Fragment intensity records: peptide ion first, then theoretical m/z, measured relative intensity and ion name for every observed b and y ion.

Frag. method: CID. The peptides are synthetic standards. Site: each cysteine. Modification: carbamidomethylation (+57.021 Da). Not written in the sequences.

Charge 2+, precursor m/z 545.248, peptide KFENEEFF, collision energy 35
166.0863	24 = y1
276.1707	2 = b2
313.1547	28 = y2
389.1743	2 = b6++
405.2133	8 = b3
442.1973	6 = y3
462.7085	14 = b7++
519.2562	4 = b4
571.2399	3 = y4
648.2988	11 = b5
685.2828	7 = y5
777.3414	41 = b6
814.3254	2 = y6
924.4098	100 = b7

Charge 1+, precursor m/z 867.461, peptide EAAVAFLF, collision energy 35
279.1703	1 = y2
371.1925	2 = b4
426.2387	2 = y3
442.2296	5 = b5
497.2758	5 = y4
589.2980	45 = b6
596.3442	10 = y5
667.3813	3 = y6
702.3821	100 = b7

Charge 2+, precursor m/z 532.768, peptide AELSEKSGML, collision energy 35
201.0870	48 = b2
263.1424	4 = y2
314.1711	27 = b3
320.1638	2 = y3
373.1900	21 = b7++
376.1864	2 = y7++
401.2031	100 = b4
407.1959	6 = y4
432.7284	59 = y8++
467.2209	31 = b9++
497.2497	8 = y9++
658.3406	8 = b6
664.3334	28 = y6
745.3727	5 = b7
751.3655	88 = y7
802.3941	6 = b8
864.4495	90 = y8
933.4346	39 = b9

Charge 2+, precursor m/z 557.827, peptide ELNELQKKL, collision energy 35
243.1339	12 = b2
260.1969	29 = y2
357.1768	16 = b3
379.7422	6 = y6++
388.2918	24 = y3
428.2322	8 = b7++
436.7636	47 = y7++
486.2195	12 = b4
492.2797	100 = b8++
493.3057	48 = y8++
516.3504	20 = y4
599.3035	8 = b5
629.4344	29 = y5
727.3621	10 = b6
758.4771	14 = y6
855.4570	13 = b7
872.5200	30 = y7
983.5520	6 = b8

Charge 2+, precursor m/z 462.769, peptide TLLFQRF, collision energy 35
166.0863	8 = y1
215.1390	50 = b2
322.1874	5 = y2
328.2231	21 = b3
355.7029	13 = y5++
380.2292	13 = b6++
412.2449	3 = y6++
450.2459	16 = y3
475.2915	4 = b4
597.3143	51 = y4
603.3501	2 = b5
710.3984	100 = y5
759.4512	10 = b6

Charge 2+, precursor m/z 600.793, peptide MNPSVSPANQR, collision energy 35
246.0907	7 = b2
430.1755	2 = b4
478.2514	100 = y9++
529.2439	7 = b5
535.2729	4 = y10++
585.3104	15 = y5
616.2759	4 = b6
672.3423	38 = y6
771.4108	5 = y7
858.4428	2 = y8
955.4955	22 = y9

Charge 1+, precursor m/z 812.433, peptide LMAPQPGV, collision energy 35
272.1605	28 = y3
316.1689	2 = b3
400.2191	2 = y4
497.2718	100 = y5
541.2803	69 = b5
568.3090	39 = y6
638.3331	4 = b6
695.3545	12 = b7

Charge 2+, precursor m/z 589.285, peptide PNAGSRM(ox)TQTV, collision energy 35
212.1030	31 = b2
219.1339	15 = y2
283.1401	20 = b3
340.1616	4 = b4
347.1925	4 = y3
416.1925	8 = b8++
427.1936	5 = b5
448.2402	11 = y4
480.2218	67 = b9++
483.7373	3 = y9++
530.7457	100 = b10++
540.7587	8 = y10++
583.2947	8 = b6
730.3301	13 = b7
751.3767	7 = y6
831.3777	20 = b8
838.4088	7 = y7
895.4302	36 = y8
959.4363	32 = b9
966.4673	40 = y9
1080.5103	8 = y10

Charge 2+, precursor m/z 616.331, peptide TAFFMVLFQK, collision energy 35
275.1714	7 = y2
317.6998	2 = y5++
320.1605	11 = b3
383.2200	2 = y6++
422.2398	43 = y3
456.7542	6 = y7++
467.2289	9 = b4
530.2885	54 = y8++
535.3239	27 = y4
565.8070	8 = y9++
598.2694	100 = b5
634.3923	16 = y5
697.3378	19 = b6
765.4327	23 = y6
810.4219	28 = b7
912.5012	27 = y7
957.4903	10 = b8
1059.5696	28 = y8
1085.5488	12 = b9
1130.6067	1 = y9

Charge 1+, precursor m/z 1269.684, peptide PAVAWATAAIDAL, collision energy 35
525.2820	11 = b5
573.3243	1 = y6
596.3191	25 = b6
674.3719	2 = y7
697.3668	15 = b7
745.4091	3 = y8
768.4039	28 = b8
839.4410	96 = b9
931.4883	6 = y9
952.5251	91 = b10
1002.5255	4 = y10
1067.5520	71 = b11
1138.5891	100 = b12